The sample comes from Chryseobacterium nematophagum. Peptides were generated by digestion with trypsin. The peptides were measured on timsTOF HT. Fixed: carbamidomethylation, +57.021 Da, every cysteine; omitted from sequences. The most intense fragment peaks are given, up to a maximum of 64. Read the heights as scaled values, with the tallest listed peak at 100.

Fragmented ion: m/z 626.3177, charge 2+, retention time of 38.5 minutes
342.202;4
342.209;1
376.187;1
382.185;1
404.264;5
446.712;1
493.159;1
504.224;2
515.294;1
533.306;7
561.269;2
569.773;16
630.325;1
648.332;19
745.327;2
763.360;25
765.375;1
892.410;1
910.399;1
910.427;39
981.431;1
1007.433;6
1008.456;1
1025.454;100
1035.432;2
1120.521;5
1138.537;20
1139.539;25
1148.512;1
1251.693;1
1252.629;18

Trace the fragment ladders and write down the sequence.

The precursor ion at m/z 626.3177 carries charge 2+, so its neutral mass is 1250.621 Da.

y ladder, starting at 19.018 for water plus a proton, read from the C-terminus:
y(n) 404.264: +385.246 = an unread stretch
y(n) 533.306: +129.042 = E
y(n) 648.332: +115.026 = D
y(n) 763.360: +115.028 = D
y(n) 910.427: +147.067 = F
y(n) 1025.454: +115.027 = D
y(n) 1138.537: +113.083 = L/I
Last y -> MH+ (whole peptide): 113.09 = L/I

So far the sequence reads LLDFDDE(385.246 Da), with masses in place of the unread parts. Each L may be isoleucine.

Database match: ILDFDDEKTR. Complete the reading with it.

KTR weighs 385.244, for the gap of 385.246.
Total: 1250.614 Da calculated, 1250.621 Da from the precursor.

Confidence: high
Explained peaks:
1025.454: y8
910.427: y7
1139.539: y9 iso1
763.360: y6
1138.537: y9
648.332: y5
569.773: y9(2+)
533.306: y4
1120.521: y9-18
404.264: y3
342.202: b3
504.224: y8-18(2+)
892.410: y7-18
446.712: y7-18(2+)
382.185: y6(2+)
493.159: DFDD internal
630.325: y5-18
376.187: LDF internal
515.294: y4-18